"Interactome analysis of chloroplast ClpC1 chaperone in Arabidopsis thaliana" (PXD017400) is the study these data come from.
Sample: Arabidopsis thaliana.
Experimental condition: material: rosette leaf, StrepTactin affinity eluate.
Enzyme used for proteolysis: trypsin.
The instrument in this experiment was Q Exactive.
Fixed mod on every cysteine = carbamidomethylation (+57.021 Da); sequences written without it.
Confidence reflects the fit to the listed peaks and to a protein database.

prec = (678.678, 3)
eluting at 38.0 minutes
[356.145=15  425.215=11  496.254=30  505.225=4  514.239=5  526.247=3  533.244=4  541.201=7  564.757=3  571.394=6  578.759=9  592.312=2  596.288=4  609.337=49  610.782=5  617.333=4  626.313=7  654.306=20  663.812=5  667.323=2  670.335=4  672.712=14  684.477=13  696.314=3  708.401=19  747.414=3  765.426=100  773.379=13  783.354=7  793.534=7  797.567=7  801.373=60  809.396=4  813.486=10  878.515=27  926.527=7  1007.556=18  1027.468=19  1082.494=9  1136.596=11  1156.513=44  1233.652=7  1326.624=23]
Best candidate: MTNHGLFPEELGVLASYR
Probability correct: 99%
Modifications: none | Matched intensity: 81% | Neutral mass: 2033.012 Da
Peak labels: 356.145 (int(PEE)) | 425.215 (y3) | 496.254 (y4) | 514.239 (b9++) | 578.759 (b10++) | 592.312 (y5-NH3) | 609.337 (y5) | 617.333 (y11++) | 626.313 (a6) | 654.306 (b6) | 663.812 (b12++) | 708.401 (y6) | 747.414 (y13++) | 765.426 (y7) | 773.379 (a7) | 783.354 (b7-H2O) | 801.373 (b7) | 878.515 (y8) | 1007.556 (y9) | 1027.468 (b9) | 1136.596 (y10) | 1156.513 (b10) | 1233.652 (y11) | 1326.624 (b12)